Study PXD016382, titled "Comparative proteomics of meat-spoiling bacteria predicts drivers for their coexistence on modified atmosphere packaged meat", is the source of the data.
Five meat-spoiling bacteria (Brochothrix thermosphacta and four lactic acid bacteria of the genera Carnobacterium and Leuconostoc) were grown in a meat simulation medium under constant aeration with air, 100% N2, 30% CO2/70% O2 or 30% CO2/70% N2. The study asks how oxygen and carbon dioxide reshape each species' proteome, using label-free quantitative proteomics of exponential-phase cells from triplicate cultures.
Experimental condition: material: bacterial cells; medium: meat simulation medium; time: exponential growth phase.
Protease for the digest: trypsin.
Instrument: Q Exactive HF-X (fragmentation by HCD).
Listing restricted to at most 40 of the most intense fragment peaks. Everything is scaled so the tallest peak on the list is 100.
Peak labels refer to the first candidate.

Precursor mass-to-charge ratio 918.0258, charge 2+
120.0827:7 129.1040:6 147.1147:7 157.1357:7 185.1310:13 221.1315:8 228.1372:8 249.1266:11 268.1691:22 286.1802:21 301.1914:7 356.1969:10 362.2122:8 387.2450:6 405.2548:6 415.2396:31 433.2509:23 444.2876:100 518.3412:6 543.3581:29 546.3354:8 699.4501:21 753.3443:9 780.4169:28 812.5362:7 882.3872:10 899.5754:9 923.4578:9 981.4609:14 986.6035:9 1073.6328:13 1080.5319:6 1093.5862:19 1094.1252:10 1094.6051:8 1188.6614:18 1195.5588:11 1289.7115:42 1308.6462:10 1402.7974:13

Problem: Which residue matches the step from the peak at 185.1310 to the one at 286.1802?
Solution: Observed difference: 101.0492. Matching residue: threonine (T). Residue mass: 101.0477.

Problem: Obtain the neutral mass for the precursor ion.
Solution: Result 1834.037 Da; calc: (m/z − 1.00728) × 2.

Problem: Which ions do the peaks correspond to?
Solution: immonium F = 120.0827; y(1)-H2O = 129.1040; y(1) = 147.1147; a(2) = 157.1357; b(2) = 185.1310; internal TF-CO = 221.1315; internal TF = 249.1266; b(3)-H2O = 268.1691; b(3) = 286.1802; internal LTF = 362.2122; a(4) = 405.2548; b(4)-H2O = 415.2396; b(4) = 433.2509; y(4) = 444.2876; a(5) = 518.3412; y(5) = 543.3581; b(5) = 546.3354; y(7) = 699.4501; y(8) = 812.5362; y(9) = 899.5754; y(10) = 986.6035; y(11) = 1073.6328; y(12) = 1188.6614; y(13) = 1289.7115; y(14) = 1402.7974

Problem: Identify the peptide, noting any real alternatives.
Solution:
#1 ALTFITDSSSIGVVPSIK: secure, 99%